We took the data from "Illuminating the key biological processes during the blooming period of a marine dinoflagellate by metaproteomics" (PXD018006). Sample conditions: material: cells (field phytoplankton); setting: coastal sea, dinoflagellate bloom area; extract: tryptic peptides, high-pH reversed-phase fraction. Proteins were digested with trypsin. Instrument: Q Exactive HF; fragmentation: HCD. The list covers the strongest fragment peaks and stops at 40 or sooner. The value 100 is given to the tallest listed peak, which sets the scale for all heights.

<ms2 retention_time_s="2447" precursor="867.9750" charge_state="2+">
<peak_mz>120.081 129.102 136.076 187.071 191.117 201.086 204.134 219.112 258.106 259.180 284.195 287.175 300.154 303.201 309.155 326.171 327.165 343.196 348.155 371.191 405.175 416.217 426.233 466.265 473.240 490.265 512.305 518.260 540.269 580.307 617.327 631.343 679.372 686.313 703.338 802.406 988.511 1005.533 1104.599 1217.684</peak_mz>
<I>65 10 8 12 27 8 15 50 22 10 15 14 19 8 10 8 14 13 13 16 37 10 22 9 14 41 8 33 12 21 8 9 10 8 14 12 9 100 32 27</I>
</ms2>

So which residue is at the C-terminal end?
Lysine (K)

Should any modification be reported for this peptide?
No, none.

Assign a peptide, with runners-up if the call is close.
FAEGIIVPTQVNYVGK
Confidence: 0.99
Lower-ranked matches: -

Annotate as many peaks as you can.
y9	1005.53
imm. F	120.08
b2	219.11
a5	490.27
b4	405.18
b5	518.26
y10	1104.60
a2	191.12
y11	1217.68
internal-AEG	258.11
internal-VPTQ	426.23
y5	580.31
internal-EGI	300.15
internal-AEGI	371.19
y2	204.13
internal-GII	284.20
internal-PTQVNY	703.34
internal-PTQ	327.17
b3	348.16
internal-EG	187.07
internal-PTQ-18	309.16
y6	679.37
y1-18	129.10
y4	466.27
b6	631.34
y9-17	988.51
internal-AE	201.09
imm. Y	136.08
y3	303.20

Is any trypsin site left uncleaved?
No site was missed.